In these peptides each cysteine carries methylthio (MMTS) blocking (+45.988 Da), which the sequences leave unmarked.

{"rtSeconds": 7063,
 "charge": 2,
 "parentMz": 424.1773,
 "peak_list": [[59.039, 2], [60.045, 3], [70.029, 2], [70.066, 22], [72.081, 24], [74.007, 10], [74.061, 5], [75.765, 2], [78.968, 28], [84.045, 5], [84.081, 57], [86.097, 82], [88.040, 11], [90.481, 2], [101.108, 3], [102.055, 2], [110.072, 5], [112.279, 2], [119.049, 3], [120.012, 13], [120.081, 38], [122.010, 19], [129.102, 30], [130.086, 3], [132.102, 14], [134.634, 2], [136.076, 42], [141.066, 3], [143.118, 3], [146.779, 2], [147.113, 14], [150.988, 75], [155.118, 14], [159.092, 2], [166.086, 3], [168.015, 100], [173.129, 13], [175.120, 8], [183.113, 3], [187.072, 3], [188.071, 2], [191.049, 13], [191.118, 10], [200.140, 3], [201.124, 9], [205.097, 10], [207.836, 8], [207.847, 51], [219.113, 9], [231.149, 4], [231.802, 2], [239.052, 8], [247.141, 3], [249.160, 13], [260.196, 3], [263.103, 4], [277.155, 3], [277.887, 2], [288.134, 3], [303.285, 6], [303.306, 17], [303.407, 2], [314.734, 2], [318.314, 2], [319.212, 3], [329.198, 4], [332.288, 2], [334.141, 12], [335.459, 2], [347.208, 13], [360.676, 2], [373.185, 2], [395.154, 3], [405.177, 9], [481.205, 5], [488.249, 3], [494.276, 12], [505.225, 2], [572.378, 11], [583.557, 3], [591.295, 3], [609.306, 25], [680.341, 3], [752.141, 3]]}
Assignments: 168.015 [y1 +C] | 239.052 [y2 +A] | 347.208 [b3 +KFA] | 494.276 [b4 +F] | 609.306 [b5 +D] | 680.341 [b6 +A] | 329.198 [b3-H2O] | 591.295 [b5-H2O] | 101.108 [a1] | 319.212 [a3] | 334.141 [int AFD] | 405.177 [int AFDA] | 481.205 [int FAFD] | 84.081 [imm. K-NH3] | 88.040 [imm. D] | 120.081 [imm. F]
Call: KFAFDAC - 85%
Modifications: only the fixed ones
Molecular formula: C38H54N8O10S2
Error: -0.5 ppm
Intensity explained: 31%
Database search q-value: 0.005
Specificity: one end was not made by the enzyme

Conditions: Sampled organism(s): Mus musculus. The sample was digested using trypsin. Precursors were fragmented using HCD.